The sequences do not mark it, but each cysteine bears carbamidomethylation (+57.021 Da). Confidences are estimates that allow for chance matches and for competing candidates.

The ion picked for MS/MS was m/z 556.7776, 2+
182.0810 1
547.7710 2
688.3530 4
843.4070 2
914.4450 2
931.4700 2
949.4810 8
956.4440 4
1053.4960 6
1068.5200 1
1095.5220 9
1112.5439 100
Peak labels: [(182.0810, "y1"), (547.7710, "parent-H2O++"), (688.3530, "b5"), (843.4070, "b7-NH3"), (914.4450, "b8-NH3"), (931.4700, "b8"), (956.4440, "y8"), (1112.5439, "parent")]
Top candidate: RPYRDTAAY - probable
Modified residues: none | Mass error: -0.4 ppm | Bonds covered: 3 of 8 | Protein match: Protein FMC1 homolog (FMC1, Q96HJ9) | Residues: 27-35 | Measured neutral mass: 1111.541 Da | Order taken from the database: P2-D5, T6-A8

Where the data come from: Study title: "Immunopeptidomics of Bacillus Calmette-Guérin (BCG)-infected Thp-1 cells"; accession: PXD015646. Sample conditions: organism: Homo sapiens infected with Mycobacterium bovis BCG; strain: THP-1; material: macrophage-like cells (PMA-differentiated); treatment: infection with BCG-GFP; extract: HLA class I-bound peptides (W6/32 immunoprecipitation); fraction: pooled odd HPLC fractions. The workflow contained no protease digestion step. The peptides were measured on Orbitrap Fusion Lumos.